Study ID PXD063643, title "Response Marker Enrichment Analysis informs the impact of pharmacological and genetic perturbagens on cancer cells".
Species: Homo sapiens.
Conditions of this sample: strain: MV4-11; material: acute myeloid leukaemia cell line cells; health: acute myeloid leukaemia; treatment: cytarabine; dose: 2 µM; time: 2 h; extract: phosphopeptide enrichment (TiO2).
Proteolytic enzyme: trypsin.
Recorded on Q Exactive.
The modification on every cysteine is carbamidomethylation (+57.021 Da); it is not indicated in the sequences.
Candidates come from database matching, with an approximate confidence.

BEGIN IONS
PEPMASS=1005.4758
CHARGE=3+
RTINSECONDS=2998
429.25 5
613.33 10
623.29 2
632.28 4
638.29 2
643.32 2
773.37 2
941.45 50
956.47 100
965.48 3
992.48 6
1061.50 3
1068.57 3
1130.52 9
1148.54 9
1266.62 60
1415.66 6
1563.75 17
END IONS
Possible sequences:
* LRLS[+79.9663]VDEVSSPSTPEAPDIPACPSPGQK, probability 0.75
* LRLSVDEVSS[+79.9663]PSTPEAPDIPACPSPGQK, probability 0.10
* something unlisted, probability 0.15
Localization is not certain.
Identified fragments under the best match:
  1266.62 y12
  941.45 y9
  1563.75 y15
  613.33 y6
  1148.54 b10-H2O
  992.48 b8
  429.25 y4
  1061.50 y21++
  1068.57 b10-H3PO4
  773.37 y7
  623.29 b11-H2O++